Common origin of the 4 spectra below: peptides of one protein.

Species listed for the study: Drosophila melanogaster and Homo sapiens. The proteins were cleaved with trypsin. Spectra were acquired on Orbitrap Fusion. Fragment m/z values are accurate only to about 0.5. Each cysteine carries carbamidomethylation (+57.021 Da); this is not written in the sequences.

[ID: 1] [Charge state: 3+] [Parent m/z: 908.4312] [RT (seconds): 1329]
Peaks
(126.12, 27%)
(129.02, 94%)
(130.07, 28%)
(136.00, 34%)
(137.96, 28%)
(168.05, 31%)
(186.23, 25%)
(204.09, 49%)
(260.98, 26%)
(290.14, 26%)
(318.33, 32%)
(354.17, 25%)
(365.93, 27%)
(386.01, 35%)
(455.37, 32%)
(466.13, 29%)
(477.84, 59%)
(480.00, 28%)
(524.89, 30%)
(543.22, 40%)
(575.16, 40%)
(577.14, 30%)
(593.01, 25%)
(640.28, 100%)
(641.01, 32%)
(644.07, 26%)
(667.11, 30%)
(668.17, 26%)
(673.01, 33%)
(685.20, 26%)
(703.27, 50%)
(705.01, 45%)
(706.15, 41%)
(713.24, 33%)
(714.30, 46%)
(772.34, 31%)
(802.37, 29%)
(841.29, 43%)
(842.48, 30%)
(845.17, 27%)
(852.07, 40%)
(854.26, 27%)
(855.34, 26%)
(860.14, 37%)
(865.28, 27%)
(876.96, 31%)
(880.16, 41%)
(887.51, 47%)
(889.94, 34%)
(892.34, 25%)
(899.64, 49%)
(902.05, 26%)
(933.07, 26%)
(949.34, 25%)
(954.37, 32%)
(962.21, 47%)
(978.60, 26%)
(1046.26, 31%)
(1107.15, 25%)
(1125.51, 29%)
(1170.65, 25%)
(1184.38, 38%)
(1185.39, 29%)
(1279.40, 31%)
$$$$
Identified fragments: 260.98 is y2 +NK, 575.16 is y6, 703.27 is y7 +Q, 802.37 is y8 +V, 962.21 is y9 +C, 1125.51 is y10 +Y, 1279.40 is y12 +PG, 640.28 is y12^2+, 386.01 is b3 +KWA, 954.37 is b8, 477.84 is b8^2+, 543.22 is b9^2+ +M, 1184.38 is b10 +V, 129.02 is y1-H2O, 685.20 is y7-H2O, 466.13 is b4-NH3, 136.00 is imm(Y), 1185.39 is b10 isotope
Proposed sequence: KWAPNENNMVIM(+15.99)PGYCVQGTVGNK (confidence 0.98)

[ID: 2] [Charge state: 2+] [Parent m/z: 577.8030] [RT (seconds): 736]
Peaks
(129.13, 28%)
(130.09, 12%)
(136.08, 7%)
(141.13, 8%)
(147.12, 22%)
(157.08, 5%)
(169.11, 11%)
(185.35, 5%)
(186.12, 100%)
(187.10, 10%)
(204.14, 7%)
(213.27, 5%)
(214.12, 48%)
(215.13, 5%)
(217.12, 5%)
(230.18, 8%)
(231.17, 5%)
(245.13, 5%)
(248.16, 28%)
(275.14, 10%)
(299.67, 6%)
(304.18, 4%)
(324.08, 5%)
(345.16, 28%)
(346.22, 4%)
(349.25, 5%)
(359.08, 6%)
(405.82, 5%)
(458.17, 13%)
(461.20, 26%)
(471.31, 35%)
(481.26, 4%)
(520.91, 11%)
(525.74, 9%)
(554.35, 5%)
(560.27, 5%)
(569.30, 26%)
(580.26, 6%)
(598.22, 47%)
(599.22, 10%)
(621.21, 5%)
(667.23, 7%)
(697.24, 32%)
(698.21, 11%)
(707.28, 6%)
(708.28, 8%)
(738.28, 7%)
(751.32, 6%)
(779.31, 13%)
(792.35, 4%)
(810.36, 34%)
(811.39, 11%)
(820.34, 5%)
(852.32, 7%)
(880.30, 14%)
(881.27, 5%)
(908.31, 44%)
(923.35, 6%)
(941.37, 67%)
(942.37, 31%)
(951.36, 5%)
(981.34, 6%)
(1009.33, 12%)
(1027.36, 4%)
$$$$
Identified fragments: 147.12 is y1 +K, 204.14 is y2 +G, 275.14 is y3 +A, 461.20 is y5 +GE, 598.22 is y6 +H, 299.67 is y6^2+, 697.24 is y7 +V, 349.25 is y7^2+, 810.36 is y8 +L, 405.82 is y8^2+, 941.37 is y9 +M, 471.31 is y9^2+, 520.91 is y10^2+ +V, 214.12 is b2 +NV, 345.16 is b3 +M, 458.17 is b4 +L, 751.32 is b7 +VHG, 880.30 is b8 +E, 951.36 is b9 +A, 129.13 is y1-H2O, 580.26 is y6-H2O, 792.35 is y8-H2O, 186.12 is a2, 599.22 is y6 isotope, 698.21 is y7 isotope, 811.39 is y8 isotope, 881.27 is b8 isotope, 942.37 is y9 isotope
Proposed sequence: NVMLVHGEAGK (confidence 0.99)

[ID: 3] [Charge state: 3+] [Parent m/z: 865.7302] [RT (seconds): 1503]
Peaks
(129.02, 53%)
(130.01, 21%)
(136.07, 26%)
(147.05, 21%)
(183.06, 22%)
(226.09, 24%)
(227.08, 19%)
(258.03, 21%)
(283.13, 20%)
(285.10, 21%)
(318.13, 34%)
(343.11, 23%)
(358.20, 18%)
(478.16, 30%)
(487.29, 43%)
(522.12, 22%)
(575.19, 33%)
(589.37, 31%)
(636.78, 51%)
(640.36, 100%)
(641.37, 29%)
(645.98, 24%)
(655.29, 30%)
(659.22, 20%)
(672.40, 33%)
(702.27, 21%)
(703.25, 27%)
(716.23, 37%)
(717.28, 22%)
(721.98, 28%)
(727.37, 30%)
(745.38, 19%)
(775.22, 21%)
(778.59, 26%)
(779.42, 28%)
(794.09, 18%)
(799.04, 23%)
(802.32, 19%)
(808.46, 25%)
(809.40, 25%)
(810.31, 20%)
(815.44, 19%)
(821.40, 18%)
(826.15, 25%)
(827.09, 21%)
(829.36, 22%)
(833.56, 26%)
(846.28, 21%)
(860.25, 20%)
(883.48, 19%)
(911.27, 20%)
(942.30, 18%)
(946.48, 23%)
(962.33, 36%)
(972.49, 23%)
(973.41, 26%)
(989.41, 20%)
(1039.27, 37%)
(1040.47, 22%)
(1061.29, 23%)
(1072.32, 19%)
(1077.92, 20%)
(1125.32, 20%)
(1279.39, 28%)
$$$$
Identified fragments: 147.05 is y1 +K, 318.13 is y3 +GN, 575.19 is y6 +GTV, 703.25 is y7 +Q, 802.32 is y8 +V, 962.33 is y9 +C, 1125.32 is y10 +Y, 1279.39 is y12 +PG, 640.36 is y12^2+, 942.30 is y17^2+, 258.03 is b2 +WA, 826.15 is b7, 973.41 is b8 +M(+15.99), 487.29 is b8^2+, 1072.32 is b9 +V, 659.22 is b11^2+ +IM, 1039.27 is b18^2+, 129.02 is y1-H2O, 136.07 is imm(Y)
Proposed sequence: WAPNENNM(+15.99)VIMPGYCVQGTVGNK (confidence 0.95)

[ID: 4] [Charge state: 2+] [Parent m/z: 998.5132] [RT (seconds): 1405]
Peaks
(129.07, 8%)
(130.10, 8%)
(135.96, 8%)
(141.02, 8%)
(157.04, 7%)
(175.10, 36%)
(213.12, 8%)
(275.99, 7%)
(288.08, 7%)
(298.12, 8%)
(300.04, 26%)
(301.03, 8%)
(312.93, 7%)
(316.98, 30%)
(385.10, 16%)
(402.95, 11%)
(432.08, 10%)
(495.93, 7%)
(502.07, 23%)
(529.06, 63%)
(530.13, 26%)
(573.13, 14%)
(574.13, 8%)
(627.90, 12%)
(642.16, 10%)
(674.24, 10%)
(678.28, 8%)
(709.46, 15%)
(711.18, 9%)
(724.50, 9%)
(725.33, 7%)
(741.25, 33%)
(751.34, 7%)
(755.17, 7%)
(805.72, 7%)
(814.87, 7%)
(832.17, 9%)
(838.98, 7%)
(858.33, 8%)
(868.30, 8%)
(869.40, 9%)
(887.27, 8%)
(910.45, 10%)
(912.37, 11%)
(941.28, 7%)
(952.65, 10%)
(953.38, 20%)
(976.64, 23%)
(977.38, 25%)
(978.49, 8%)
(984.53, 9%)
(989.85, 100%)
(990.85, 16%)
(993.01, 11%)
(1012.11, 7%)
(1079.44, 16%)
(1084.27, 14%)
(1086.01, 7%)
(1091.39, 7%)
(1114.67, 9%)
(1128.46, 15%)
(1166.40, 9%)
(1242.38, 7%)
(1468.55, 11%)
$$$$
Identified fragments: 175.10 is y1 +R, 288.08 is y2 +I, 912.37 is y8, 1128.46 is y10 +SE, 678.28 is y12^2+ +LI, 316.98 is b2 +CR, 529.06 is b4 +PD, 642.16 is b5 +L, 755.17 is b6 +L, 868.30 is b7 +I, 157.04 is y1-H2O, 300.04 is b2-NH3, 989.85 is precursor-H2O^2+, 135.96 is imm(Y), 530.13 is b4 isotope
Proposed sequence: CRPDLLISESTYATTIR (confidence 0.99)

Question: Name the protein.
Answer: Integrator complex subunit 11 (IntS11, Q9VAH9, Drosophila melanogaster).

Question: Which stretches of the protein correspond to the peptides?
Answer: CRPDLLISESTYATTIR (195-211), KWAPNENNMVIMPGYCVQGTVGNK (339-362), WAPNENNMVIMPGYCVQGTVGNK (340-362), NVMLVHGEAGK (409-419).

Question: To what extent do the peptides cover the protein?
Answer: They account for 52 of the protein's 597 residues (9%).